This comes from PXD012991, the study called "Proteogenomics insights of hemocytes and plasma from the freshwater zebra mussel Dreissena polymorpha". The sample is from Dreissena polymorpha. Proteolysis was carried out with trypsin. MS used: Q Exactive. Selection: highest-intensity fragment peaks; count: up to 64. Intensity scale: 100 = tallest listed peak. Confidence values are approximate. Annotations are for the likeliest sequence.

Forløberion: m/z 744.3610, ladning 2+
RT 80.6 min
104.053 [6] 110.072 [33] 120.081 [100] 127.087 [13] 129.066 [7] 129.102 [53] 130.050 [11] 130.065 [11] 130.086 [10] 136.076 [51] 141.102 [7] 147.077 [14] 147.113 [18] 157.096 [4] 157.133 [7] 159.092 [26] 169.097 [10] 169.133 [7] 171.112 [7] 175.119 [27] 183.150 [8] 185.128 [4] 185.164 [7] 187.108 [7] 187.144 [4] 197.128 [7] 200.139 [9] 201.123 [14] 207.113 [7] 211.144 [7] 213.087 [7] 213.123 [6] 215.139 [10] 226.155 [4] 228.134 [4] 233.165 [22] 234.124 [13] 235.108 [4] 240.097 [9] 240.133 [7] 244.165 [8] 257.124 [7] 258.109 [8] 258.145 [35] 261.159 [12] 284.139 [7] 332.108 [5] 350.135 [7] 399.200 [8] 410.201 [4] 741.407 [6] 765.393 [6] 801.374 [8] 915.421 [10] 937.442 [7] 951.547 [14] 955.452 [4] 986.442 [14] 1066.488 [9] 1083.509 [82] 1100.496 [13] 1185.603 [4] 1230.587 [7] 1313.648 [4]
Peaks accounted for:
* 120.081 = F immonium
* 129.066 = y1-H2O
* 130.050 = y1-NH3
* 136.076 = Y immonium
* 141.102 = int PA-CO
* 147.077 = y1
* 169.097 = int PA
* 171.112 = int GL
* 233.165 = int LF-CO
* 240.133 = b3-H2O
* 257.124 = y2-H2O
* 258.109 = y2-NH3
* 258.145 = b3
* 261.159 = int LF
* 801.374 = y6
* 915.421 = y7
* 986.442 = y8
* 1066.488 = y9-NH3
* 1083.509 = y9
* 1100.496 = b10
* 1230.587 = y10
Best hit: SGLFPANYVELQQ + a sodium ion in place of a proton (+21.982 Da) (site open), fairly high, 90%
Protein: SH3 domain-containing protein (DPMN_053026, A0A9D4CMY5)
Location: 551-563
Species: Dreissena polymorpha